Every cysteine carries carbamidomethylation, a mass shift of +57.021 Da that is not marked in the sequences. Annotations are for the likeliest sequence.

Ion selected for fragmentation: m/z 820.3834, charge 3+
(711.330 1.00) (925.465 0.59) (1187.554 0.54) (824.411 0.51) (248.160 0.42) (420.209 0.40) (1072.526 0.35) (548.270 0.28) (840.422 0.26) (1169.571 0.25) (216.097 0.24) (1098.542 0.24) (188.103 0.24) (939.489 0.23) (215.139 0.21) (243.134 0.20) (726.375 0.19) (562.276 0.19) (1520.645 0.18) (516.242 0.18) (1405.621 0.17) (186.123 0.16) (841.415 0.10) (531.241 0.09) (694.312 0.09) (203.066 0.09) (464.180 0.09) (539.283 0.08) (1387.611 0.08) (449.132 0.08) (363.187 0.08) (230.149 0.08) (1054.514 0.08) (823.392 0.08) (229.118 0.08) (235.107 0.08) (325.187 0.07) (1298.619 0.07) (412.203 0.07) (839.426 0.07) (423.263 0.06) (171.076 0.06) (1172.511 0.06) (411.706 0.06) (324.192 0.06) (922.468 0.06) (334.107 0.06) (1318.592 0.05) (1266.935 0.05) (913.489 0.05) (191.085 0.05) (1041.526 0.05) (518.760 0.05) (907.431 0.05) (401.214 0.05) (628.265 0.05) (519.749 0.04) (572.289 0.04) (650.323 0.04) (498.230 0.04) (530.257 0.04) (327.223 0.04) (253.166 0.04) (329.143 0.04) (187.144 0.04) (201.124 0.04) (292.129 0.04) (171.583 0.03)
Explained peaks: 248.160 (y2); 363.187 (y3); 420.209 (y4); 548.270 (y5); 711.330 (y6); 824.411 (y7); 925.465 (y8); 1072.526 (y9); 1187.554 (y10); 1318.592 (y11); 1405.621 (y12); 1520.645 (y13); 216.097 (b2); 401.214 (b4); 516.242 (b5); 726.375 (b7); 840.422 (b8); 939.489 (b9); 1054.514 (b10); 1387.611 (b13); 694.312 (b13^2); 230.149 (y2-18); 530.257 (y5-18); 531.241 (y5-17); 498.230 (b5-18); 823.392 (b8-17); 411.706 (b8-18^2); 412.203 (b8-17^2); 922.468 (b9-17); 518.760 (b10-18^2); 562.276 (b11-18^2); 188.103 (a2); 186.123 (internal GK); 187.144 (internal TL-28); 203.066 (internal DS); 215.139 (internal TL); 292.129 (internal YQ); 325.187 (internal PLN); 329.143 (internal NVD); 334.107 (internal DSM); 449.132 (internal DSMD); 464.180 (internal YQGD); 539.283 (internal PLNVD)
Interpretation: NTGKDPLNVDSMDFTLYQGDTK
Probability correct: 0.99
PTMs: none; Formula: C105H163N27O39S; Precursor error: -1.6 ppm; Explained intensity: 81%; Cleavages seen: 17 of 21; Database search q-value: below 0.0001; Source protein: Uncharacterized lipoprotein YcdA (ycdA, O34538); Protein positions: 77-98; Organism: Bacillus subtilis; Precursor neutral mass: 2458.128 Da; Order not shown by the fragments: N1-T2, G3-K4, P6-L7, T21-K22

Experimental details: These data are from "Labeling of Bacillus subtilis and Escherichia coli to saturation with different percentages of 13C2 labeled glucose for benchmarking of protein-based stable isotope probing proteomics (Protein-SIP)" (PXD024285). The study's record names Escherichia coli and Bacillus subtilis subsp. subtilis 6051-HGW. Experimental condition: strain: ATCC 6051; material: cells; medium: Bacillus minimal medium with glucose; treatment: glucose-2-13C labeling; dose: 0% 13C2 glucose (natural abundance). The sample was digested using trypsin. Fragmentation: HCD; instrument: Q Exactive Plus.